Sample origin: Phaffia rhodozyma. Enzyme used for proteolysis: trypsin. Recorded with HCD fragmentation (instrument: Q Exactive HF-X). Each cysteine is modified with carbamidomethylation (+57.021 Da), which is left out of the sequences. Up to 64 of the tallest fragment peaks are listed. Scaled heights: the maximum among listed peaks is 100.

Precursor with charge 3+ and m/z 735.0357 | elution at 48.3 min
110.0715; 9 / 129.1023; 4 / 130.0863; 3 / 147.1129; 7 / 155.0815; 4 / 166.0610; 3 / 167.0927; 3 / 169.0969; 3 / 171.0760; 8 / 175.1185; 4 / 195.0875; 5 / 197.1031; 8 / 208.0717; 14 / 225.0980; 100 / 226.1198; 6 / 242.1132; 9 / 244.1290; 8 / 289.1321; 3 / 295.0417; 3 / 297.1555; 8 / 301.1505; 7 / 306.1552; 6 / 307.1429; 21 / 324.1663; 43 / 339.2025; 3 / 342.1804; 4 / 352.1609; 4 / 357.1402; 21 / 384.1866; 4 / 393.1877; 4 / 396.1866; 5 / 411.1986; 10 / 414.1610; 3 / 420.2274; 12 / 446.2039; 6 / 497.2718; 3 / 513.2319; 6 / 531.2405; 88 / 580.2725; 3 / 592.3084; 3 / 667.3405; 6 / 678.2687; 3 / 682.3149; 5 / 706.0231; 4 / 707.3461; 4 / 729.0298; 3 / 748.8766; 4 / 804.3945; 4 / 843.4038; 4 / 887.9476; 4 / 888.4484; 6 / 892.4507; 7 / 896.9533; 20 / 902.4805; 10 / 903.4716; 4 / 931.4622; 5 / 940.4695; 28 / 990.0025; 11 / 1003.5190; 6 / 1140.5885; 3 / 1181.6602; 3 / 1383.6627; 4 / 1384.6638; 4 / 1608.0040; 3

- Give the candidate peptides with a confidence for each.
  SHVSPAQLGADHTGPTQVLCK
Assignment confidence: very high

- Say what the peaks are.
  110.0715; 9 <imm H> / 129.1023; 4 <y1-H2O> / 130.0863; 3 <y1-NH3> / 147.1129; 7 <y1> / 155.0815; 4 <int GP> / 166.0610; 3 <none> / 167.0927; 3 <none> / 169.0969; 3 <int PA> / 171.0760; 8 <none> / 175.1185; 4 <none> / 195.0875; 5 <none> / 197.1031; 8 <a2> / 208.0717; 14 <none> / 225.0980; 100 <b2> / 226.1198; 6 <none> / 242.1132; 9 <none> / 244.1290; 8 <none> / 289.1321; 3 <y2-H2O> / 295.0417; 3 <none> / 297.1555; 8 <int PAQ> / 301.1505; 7 <none> / 306.1552; 6 <b3-H2O> / 307.1429; 21 <y2> / 324.1663; 43 <b3> / 339.2025; 3 <none> / 342.1804; 4 <none> / 352.1609; 4 <none> / 357.1402; 21 <none> / 384.1866; 4 <int SPAQ> / 393.1877; 4 <b4-H2O> / 396.1866; 5 <none> / 411.1986; 10 <b4> / 414.1610; 3 <none> / 420.2274; 12 <y3> / 446.2039; 6 <none> / 497.2718; 3 <none> / 513.2319; 6 <none> / 531.2405; 88 <none> / 580.2725; 3 <none> / 592.3084; 3 <none> / 667.3405; 6 <none> / 678.2687; 3 <none> / 682.3149; 5 <none> / 706.0231; 4 <y20+++> / 707.3461; 4 <b7> / 729.0298; 3 <prec-H2O+++> / 748.8766; 4 <y14++> / 804.3945; 4 <y15-NH3++> / 843.4038; 4 <none> / 887.9476; 4 <y17-H2O++> / 888.4484; 6 <y17-NH3++> / 892.4507; 7 <none> / 896.9533; 20 <y17++> / 902.4805; 10 <y8> / 903.4716; 4 <none> / 931.4622; 5 <b10-NH3> / 940.4695; 28 <y18++> / 990.0025; 11 <y19++> / 1003.5190; 6 <y9> / 1140.5885; 3 <y10> / 1181.6602; 3 <none> / 1383.6627; 4 <y13> / 1384.6638; 4 <y13 13C> / 1608.0040; 3 <none>